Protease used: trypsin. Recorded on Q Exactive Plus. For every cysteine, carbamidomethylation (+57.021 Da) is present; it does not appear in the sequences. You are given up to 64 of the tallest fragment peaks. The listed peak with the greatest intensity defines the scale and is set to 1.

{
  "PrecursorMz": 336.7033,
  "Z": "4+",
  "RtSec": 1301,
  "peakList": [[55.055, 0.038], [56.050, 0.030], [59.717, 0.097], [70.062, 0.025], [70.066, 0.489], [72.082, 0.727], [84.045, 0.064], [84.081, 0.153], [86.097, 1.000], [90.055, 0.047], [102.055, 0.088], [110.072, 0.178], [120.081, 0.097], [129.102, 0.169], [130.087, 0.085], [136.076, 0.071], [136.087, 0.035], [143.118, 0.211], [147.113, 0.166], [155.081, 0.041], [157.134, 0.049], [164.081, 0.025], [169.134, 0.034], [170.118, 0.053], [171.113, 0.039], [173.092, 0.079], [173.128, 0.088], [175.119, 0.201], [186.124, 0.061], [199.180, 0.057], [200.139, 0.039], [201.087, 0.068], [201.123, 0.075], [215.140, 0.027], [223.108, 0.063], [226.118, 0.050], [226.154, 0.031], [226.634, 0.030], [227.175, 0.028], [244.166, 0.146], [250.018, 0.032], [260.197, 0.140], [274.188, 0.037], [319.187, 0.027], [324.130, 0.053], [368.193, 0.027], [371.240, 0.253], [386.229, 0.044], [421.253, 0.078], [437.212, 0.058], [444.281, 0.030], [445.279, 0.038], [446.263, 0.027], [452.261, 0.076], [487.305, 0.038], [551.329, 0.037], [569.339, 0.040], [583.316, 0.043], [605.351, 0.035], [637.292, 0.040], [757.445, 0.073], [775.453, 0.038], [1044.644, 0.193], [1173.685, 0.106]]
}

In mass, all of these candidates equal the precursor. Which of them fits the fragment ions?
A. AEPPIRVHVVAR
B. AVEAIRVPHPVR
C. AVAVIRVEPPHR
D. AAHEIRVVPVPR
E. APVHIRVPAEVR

B. Tally of matched b and y ions: 2 for A, 9 for B, 3 for C, 3 for D and 2 for E.

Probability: 0.99
Peak identities:
| m/z | ion |
|---|---|
| 175.119 | y(1) |
| 274.188 | y(2) |
| 371.240 | y(3) |
| 186.124 | y(3)²⁺ |
| 605.351 | y(5) |
| 487.305 | y(8)²⁺ |
| 1044.644 | y(9) |
| 1173.685 | y(10) |
| 171.113 | b(2) |
| 143.118 | a(2) |
| 173.092 | EA-CO internal |
| 201.087 | EA internal |
| 70.066 | imm(P) |
| 72.082 | imm(V) |
| 84.045 | imm(E-H2O) |
| 86.097 | imm(L/I) |
| 102.055 | imm(E) |
| 110.072 | imm(H) |